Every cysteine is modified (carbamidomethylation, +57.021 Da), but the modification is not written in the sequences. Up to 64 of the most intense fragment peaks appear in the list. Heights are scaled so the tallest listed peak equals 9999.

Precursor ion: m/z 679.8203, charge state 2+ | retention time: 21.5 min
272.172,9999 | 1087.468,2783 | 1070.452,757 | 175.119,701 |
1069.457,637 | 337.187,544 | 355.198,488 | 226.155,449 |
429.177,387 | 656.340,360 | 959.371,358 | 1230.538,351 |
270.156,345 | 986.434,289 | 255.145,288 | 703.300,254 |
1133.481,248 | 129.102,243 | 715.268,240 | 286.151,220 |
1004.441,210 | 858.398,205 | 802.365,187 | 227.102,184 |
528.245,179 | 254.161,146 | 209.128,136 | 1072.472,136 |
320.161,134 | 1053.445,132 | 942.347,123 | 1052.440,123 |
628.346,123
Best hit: KPEW(+15.99)VSDNDPR
Estimated confidence: fairly confident, 90%
Monoisotopic mass: 1357.6262 Da | Mass error: -0.1 ppm | Explained intensity: 91% | Taxon: Flavobacterium johnsoniae | Observed mass: 1357.626 Da | Order not shown by the fragments: S6-D7, N8-D9
Identified fragments:
175.119,y1
209.128,b2-NH3
226.155,b2
227.102,int(PE)
254.161,y2-H2O
255.145,y2-NH3
272.172,y2
320.161,b5-NH3++
337.187,b3-H2O
355.198,b3
429.177,int(PEW(+15.99))
528.245,int(PEW(+15.99)V)
628.346,a5
656.340,b5
703.300,y6
802.365,y7
858.398,b7
986.434,y8-H2O
1004.441,y8
1069.457,b9-H2O
1070.452,b9-H2O M+1
1087.468,b9
1133.481,y9
1230.538,y10

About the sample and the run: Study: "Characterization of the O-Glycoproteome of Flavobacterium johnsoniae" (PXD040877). Material from Flavobacterium johnsoniae UW101 was analysed. Experimental condition: strain: UW101; extract: SDS-PAGE gel bands, trypsin digest. The proteins underwent trypsin digestion. Acquired on Orbitrap Fusion Lumos.